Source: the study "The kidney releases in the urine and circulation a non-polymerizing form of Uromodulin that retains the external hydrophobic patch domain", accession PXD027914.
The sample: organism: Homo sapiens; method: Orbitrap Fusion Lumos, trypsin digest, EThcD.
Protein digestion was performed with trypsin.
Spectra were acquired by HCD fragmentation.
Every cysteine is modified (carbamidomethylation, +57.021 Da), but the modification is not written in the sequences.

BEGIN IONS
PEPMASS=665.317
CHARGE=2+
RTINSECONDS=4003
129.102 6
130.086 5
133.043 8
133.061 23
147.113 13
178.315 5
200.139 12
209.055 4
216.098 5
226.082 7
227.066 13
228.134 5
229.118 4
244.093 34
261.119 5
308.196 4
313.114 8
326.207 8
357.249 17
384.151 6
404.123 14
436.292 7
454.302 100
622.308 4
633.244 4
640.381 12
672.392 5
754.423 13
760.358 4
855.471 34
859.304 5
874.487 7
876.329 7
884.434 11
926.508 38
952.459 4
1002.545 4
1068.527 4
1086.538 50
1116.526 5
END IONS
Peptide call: DQCATNWPPLK [99%]
Elemental formula: C58H88N16O18S | Share of listed intensity explained: 75% | Bonds covered: 8 of 10 | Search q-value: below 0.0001 | Residues whose order the peaks leave open: D1-Q2, P9-L10
What each peak is: y1-18 129.102, y1-17 130.086, imm. C(cam) 133.043, y1 147.113, a2 216.098, b2-18 226.082, b2-17 227.066, b2 244.093, int PPL 308.196, y3 357.249, b3 404.123, y4-18 436.292, y4 454.302, y5 640.381, y6 754.423, y7 855.471, b7-17 859.304, b7 876.329, y8 926.508, y9-18 1068.527, y9 1086.538